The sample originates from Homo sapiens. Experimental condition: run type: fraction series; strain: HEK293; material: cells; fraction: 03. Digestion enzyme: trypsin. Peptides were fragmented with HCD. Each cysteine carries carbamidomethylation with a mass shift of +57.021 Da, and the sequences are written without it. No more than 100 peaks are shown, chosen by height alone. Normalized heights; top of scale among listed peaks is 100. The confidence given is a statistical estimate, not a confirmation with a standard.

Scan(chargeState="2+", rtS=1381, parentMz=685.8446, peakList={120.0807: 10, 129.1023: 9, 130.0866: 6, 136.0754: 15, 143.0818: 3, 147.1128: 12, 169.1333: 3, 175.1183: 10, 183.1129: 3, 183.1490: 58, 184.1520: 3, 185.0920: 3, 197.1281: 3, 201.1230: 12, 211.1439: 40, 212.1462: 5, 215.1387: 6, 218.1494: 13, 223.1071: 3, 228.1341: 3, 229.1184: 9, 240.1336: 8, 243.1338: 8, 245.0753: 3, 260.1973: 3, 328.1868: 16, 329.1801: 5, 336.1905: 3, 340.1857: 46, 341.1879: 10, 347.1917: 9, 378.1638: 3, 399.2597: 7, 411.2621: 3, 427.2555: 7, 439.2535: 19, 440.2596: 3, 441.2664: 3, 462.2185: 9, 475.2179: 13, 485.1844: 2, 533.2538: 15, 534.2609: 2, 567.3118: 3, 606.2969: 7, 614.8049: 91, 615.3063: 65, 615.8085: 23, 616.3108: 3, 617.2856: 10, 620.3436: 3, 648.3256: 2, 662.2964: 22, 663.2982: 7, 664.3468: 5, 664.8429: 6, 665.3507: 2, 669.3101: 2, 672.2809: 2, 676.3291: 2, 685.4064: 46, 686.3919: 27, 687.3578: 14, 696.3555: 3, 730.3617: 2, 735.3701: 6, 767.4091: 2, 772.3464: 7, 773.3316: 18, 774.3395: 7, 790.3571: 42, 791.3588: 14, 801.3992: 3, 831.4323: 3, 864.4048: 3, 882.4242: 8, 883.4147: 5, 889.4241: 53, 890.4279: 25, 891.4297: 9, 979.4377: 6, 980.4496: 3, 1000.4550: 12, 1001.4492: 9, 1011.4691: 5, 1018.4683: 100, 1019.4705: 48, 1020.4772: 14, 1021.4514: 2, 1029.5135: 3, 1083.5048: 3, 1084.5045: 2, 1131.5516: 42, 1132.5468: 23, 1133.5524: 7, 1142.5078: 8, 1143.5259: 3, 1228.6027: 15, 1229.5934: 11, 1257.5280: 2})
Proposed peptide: (carb)-VPLEVQEADEAK (0.99)
PTMs: carbamylation on the N-terminus
Formula: C58H95N15O23
Calculated mass: 1369.6725 Da
Share of listed intensity explained: 75%
Explained peaks: 147.1128 is y1; 218.1494 is y2; 347.1917 is y3; 462.2185 is y4; 533.2538 is y5; 662.2964 is y6; 790.3571 is y7; 889.4241 is y8; 1018.4683 is y9; 1131.5516 is y10; 1228.6027 is y11; 614.8049 is y11++; 143.0818 is b1; 240.1336 is b2; 129.1023 is y1-H2O; 130.0866 is y1-NH3; 201.1230 is y2-NH3; 329.1801 is y3-H2O; 772.3464 is y7-H2O; 773.3316 is y7-NH3; 1000.4550 is y9-H2O; 606.2969 is y11-NH3++; 183.1490 is internal-PL-CO; 211.1439 is internal-PL; 215.1387 is internal-LE-CO; 228.1341 is internal-VQ; 229.1184 is internal-EV; 243.1338 is internal-LE; 245.0753 is internal-DE; 340.1857 is internal-PLE; 439.2535 is internal-PLEV; 567.3118 is internal-PLEVQ; 696.3555 is internal-PLEVQE; 184.1520 is internal-PL-CO isotope; 212.1462 is internal-PL isotope; 341.1879 is internal-PLE isotope; 440.2596 is internal-PLEV isotope; 534.2609 is y5 isotope; 615.3063 is y11++ isotope; 615.8085 is y11++ 2nd isotope; 616.3108 is y11++ 3rd isotope; 663.2982 is y6 isotope; 774.3395 is y7-NH3 isotope; 791.3588 is y7 isotope; 890.4279 is y8 isotope; 891.4297 is y8 2nd isotope; 1019.4705 is y9 isotope; 1020.4772 is y9 2nd isotope; 1132.5468 is y10 isotope; 1133.5524 is y10 2nd isotope